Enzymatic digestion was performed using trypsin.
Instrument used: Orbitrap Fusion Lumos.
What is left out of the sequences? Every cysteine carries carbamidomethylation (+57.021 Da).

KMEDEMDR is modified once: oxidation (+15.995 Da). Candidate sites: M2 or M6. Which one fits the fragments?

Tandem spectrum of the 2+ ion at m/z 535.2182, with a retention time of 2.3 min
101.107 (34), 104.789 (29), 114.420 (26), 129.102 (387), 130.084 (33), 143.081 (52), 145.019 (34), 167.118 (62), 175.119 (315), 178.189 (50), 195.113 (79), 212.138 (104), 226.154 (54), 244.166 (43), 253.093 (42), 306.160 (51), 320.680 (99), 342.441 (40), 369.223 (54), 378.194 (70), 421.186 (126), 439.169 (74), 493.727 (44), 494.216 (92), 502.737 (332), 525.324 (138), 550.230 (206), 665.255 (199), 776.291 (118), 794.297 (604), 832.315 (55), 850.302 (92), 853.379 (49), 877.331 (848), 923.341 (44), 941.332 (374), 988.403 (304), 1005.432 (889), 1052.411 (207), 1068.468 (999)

Agreement with y4 at 550.230, y5 at 665.255 and y6 at 794.297 is found for M2 but not for M6. The peptide is KM[Oxidation]EDEMDR, with the modification on M2.

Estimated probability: 99%
Identified fragments: 877.331 -> y7-CH4SO, 794.297 -> y6, 941.332 -> y7, 175.119 -> y1, 550.230 -> y4, 665.255 -> y5, 421.186 -> y3, 776.291 -> y6-H2O, 212.138 -> b2-CH4SO, 101.107 -> a1